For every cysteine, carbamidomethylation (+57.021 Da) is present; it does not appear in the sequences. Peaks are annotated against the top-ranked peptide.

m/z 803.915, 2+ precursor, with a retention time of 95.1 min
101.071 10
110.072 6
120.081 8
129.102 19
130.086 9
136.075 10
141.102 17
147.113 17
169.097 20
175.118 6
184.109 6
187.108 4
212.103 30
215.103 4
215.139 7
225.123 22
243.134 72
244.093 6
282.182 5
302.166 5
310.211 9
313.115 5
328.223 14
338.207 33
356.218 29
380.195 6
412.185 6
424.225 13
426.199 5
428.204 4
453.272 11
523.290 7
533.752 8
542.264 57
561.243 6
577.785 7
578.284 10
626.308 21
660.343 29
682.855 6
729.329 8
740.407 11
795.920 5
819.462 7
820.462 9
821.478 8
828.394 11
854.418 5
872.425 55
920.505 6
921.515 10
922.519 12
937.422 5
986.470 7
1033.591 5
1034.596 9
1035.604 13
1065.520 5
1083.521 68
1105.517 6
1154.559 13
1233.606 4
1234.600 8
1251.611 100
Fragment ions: y1 +K = 147.113 | y5 = 523.290 | y6 +H = 660.343 | y8 +PD = 872.425 | y9 +N = 986.470 | y10 +P = 1083.521 | y10++ = 542.264 | y11 +A = 1154.559 | y11++ = 577.785 | y12 +P = 1251.611 | y12++ = 626.308 | y13++ +L = 682.855 | b2 +[+27.9949]-IT = 243.134 | b3 +L = 356.218 | b4 +P = 453.272 | y1-H2O = 129.102 | y1-NH3 = 130.086 | y8-H2O = 854.418 | y8-NH3++ = 428.204 | y10-H2O = 1065.520 | y10-NH3++ = 533.752 | y12-H2O = 1233.606 | b2-H2O = 225.123 | b3-H2O = 338.207 | a2 = 215.139 | a3 = 328.223 | int(PA-CO) = 141.102 | int(PA) = 169.097 | int(PN-CO) = 184.109 | int(PN) = 212.103 | int(LPA) = 282.182 | int(PAPN) = 380.195 | int(PNPDH) = 561.243 | imm H = 110.072 | imm Y = 136.075
Proposed sequence: [+27.9949]-ITLPAPNPDHVGGYK
ID confidence: likely
Alternatives: IT[+27.9949]LPAPNPDHVGGYK [unlikely]
The site of the modification is ambiguous.
From protein: Electrogenic aspartate/glutamate antiporter SLC25A13, mitochondrial (Slc25a13, Q9QXX4); Taxon: Mus musculus

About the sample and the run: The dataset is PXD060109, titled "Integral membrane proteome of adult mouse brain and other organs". Sample organism: Mus musculus. The sample: genotype: wild type; material: heart; extract: integral membrane fraction (carbonate-extracted); time: adult. Enzyme used for proteolysis: trypsin.